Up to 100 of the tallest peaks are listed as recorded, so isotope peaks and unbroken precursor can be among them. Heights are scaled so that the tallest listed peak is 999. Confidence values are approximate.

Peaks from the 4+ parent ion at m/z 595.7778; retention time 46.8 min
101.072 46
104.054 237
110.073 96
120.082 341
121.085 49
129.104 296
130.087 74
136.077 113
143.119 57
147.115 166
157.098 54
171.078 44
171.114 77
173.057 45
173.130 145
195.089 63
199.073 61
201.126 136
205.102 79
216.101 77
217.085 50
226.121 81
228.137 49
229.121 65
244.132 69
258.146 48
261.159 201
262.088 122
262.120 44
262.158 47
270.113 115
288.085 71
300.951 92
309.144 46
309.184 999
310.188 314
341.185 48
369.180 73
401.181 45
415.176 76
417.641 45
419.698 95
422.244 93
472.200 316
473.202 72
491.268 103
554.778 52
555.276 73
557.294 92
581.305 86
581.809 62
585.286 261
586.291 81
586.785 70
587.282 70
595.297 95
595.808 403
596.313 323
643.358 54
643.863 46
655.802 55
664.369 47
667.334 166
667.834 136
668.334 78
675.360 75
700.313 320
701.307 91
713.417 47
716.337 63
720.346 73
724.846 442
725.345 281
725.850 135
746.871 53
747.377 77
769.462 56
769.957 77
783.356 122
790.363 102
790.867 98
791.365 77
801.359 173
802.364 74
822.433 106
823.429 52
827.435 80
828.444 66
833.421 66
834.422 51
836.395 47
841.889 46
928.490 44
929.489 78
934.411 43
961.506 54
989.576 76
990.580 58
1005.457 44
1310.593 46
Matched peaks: 147.115 -> y1+, 261.159 -> y2+, 491.268 -> y4+, 720.346 -> y6+, 833.421 -> y7+, 961.506 -> y8+, 581.305 -> y10++, 667.334 -> y12++, 724.846 -> y13++, 790.363 -> y14++, 195.089 -> b2+, 415.176 -> b4+, 472.200 -> b5+, 585.286 -> b6+, 700.313 -> b7+, 801.359 -> b8+, 401.181 -> b8++, 129.104 -> y1-H2O+, 130.087 -> y1-NH3+, 244.132 -> y2-NH3+, 716.337 -> y13-NH3++, 783.356 -> b8-H2O+, 288.085 -> internal DGD, 104.054 -> Imm-M, 110.073 -> Imm-H, 136.077 -> Imm-Y, 473.202 -> b5+ M+1, 581.809 -> y10++ M+1, 586.291 -> b6+ M+1, 667.834 -> y12++ M+1, 668.334 -> y12++ M+2, 725.345 -> y13++ M+1, 725.850 -> y13++ M+2, 790.867 -> y14++ M+1, 791.365 -> y14++ M+2, 802.364 -> b8+ M+1, 834.422 -> y7+ M+1
Best hit: HGGYGLDTMDGDAEKLNDMVNK - confident
Mods: none | Precursor mass error: +14.7 ppm | Cleavages seen: 15 of 21 | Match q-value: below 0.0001

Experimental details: Recorded for this sample: material: bacterial cells; medium: meat simulation medium; time: exponential growth phase. The digesting enzyme was trypsin. Peptides were fragmented with HCD and the spectra were recorded on Q Exactive HF-X.